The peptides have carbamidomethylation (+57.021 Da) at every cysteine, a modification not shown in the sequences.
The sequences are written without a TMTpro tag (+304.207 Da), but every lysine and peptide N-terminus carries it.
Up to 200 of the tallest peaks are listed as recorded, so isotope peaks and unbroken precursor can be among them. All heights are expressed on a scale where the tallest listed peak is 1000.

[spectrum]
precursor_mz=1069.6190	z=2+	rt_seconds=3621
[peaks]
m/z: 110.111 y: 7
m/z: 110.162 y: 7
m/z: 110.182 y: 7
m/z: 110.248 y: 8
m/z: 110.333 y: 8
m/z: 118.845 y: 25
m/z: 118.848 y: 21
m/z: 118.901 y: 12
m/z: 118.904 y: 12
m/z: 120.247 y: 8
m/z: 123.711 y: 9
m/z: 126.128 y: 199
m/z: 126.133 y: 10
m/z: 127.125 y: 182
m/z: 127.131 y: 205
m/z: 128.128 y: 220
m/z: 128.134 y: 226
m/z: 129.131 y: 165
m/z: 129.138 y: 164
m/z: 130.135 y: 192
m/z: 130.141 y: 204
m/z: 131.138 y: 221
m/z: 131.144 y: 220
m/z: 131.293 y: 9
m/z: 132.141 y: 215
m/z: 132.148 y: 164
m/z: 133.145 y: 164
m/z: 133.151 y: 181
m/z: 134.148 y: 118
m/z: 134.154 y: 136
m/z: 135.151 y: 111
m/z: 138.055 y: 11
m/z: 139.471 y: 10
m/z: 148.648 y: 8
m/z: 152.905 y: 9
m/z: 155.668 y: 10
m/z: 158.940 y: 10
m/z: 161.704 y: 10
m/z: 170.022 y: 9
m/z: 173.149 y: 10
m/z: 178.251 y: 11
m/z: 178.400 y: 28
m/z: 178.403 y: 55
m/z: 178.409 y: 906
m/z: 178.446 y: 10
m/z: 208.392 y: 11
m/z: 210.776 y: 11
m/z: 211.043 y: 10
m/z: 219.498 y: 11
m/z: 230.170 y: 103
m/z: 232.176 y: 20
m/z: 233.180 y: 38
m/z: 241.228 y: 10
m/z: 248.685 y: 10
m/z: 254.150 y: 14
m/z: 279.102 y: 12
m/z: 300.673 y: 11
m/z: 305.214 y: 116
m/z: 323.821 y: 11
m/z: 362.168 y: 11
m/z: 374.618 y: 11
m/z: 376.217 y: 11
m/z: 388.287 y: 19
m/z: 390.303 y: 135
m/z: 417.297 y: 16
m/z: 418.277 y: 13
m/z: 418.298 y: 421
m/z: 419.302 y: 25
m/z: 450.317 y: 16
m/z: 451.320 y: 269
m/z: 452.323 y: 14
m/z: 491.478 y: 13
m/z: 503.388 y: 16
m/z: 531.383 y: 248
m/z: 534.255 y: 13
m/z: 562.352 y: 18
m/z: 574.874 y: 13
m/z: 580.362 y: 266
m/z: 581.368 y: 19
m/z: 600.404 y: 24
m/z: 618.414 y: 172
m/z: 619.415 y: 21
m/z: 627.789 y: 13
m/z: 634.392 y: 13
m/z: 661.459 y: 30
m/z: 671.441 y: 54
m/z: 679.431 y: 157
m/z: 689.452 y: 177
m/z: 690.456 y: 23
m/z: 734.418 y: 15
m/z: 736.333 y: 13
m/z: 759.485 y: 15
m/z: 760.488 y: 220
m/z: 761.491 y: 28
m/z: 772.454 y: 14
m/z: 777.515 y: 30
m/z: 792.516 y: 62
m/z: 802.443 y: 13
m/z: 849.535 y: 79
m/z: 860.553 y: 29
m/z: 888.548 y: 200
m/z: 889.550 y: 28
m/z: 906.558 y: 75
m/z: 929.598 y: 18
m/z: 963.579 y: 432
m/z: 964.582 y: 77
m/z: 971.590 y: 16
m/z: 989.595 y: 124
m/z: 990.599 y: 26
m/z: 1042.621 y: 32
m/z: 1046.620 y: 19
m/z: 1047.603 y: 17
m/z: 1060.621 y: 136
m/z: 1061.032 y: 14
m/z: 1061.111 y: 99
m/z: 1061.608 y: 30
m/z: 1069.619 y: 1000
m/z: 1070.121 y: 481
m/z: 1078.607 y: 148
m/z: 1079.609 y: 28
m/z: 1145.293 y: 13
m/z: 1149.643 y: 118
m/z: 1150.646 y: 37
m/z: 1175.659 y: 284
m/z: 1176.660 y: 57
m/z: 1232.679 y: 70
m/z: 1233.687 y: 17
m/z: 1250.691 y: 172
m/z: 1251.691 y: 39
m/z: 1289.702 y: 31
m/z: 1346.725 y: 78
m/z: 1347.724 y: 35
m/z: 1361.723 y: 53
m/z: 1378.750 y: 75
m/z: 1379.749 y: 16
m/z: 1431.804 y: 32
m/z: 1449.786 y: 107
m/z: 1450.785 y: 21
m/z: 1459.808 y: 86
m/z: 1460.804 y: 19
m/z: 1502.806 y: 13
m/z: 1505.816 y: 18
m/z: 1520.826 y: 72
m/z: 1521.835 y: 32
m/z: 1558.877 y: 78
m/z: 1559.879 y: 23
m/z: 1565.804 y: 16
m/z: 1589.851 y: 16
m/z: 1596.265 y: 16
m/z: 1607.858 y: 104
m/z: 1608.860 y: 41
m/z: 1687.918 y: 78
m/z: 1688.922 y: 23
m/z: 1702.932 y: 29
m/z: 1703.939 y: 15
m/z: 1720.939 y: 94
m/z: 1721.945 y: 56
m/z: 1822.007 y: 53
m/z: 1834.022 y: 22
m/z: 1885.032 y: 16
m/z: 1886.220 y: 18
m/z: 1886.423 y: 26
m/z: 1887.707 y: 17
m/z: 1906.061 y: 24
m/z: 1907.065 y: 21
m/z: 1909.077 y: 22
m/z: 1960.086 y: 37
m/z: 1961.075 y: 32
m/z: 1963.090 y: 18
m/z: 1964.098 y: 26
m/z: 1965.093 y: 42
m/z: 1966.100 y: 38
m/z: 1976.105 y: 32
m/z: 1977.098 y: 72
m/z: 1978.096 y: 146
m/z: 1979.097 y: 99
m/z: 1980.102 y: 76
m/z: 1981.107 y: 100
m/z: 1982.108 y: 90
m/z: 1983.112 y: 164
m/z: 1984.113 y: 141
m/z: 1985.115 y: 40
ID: ILSAAQTADGGGLVEK
Assignment confidence: very high
Precursor mass error: -0.2 ppm
Share of listed intensity explained: 75%
Bonds covered: 15 of 15
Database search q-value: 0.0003
Species: Homo sapiens
Peptide ends: one end was not made by the enzyme
Order not fixed by the main ion series: none
Peak assignments: 126.128: reporter, 126.133: reporter, 127.125: reporter, 127.131: reporter, 128.128: reporter, 128.134: reporter, 129.131: reporter, 129.138: reporter, 130.135: reporter, 130.141: reporter, 131.138: reporter, 131.144: reporter, 132.141: reporter, 132.148: reporter, 133.145: reporter, 133.151: reporter, 134.148: reporter, 134.154: reporter, 135.151: reporter, 305.214: whole tag, 390.303: a1+, 418.298: b1+, 419.302: b1+ 13C, 451.320: y1+, 452.323: y1+ 13C, 503.388: a2+, 531.383: b2+, 562.352: y2-H2O+, 580.362: y2+, 581.368: y2+ 13C, 600.404: b3-H2O+, 618.414: b3+, 619.415: b3+ 13C, 661.459: a4+, 671.441: b4-H2O+, 679.431: y3+, 689.452: b4+, 690.456: b4+ 13C, 760.488: b5+, 761.491: b5+ 13C, 792.516: y4+, 849.535: y5+, 860.553: a6+, 888.548: b6+, 889.550: b6+ 13C, 906.558: y6+, 963.579: y7+, 964.582: y7+ 13C, 971.590: b7-H2O+, 989.595: b7+, 990.599: b7+ 13C, 1042.621: b8-H2O+, 1069.619: parent++, 1070.121: parent++ 13C, 1078.607: y8+, 1079.609: y8+ 13C, 1149.643: y9+, 1150.646: y9+ 13C, 1175.659: b9+, 1176.660: b9+ 13C, 1232.679: b10+, 1233.687: b10+ 13C, 1250.691: y10+, 1251.691: y10+ 13C, 1289.702: b11+, 1346.725: b12+, 1347.724: b12+ 13C, 1361.723: y11-NH3+, 1378.750: y11+, 1379.749: y11+ 13C, 1431.804: a13+, 1449.786: y12+, 1450.785: y12+ 13C, 1459.808: b13+, 1460.804: b13+ 13C, 1502.806: y13-H2O+, 1520.826: y13+, 1521.835: y13+ 13C, 1558.877: b14+, 1559.879: b14+ 13C, 1589.851: y14-H2O+, 1607.858: y14+, 1608.860: y14+ 13C, 1687.918: b15+, 1688.922: b15+ 13C, 1702.932: y15-H2O+, 1703.939: y15-H2O+ 13C, 1720.939: y15+, 1721.945: y15+ 13C

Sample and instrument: The biological material was derived from Homo sapiens. Experimental condition: strain: HCT116; material: cell lysate; extract: soluble fraction after 48-58 °C heat gradient; multiplexed treatments: water control, O-acetyl-ADP-ribose, ADP-ribose, nicotinamide, NAD, AMP (1 mM each). Cleavage enzyme: trypsin. Instrument: Orbitrap Fusion Lumos (fragmentation by HCD).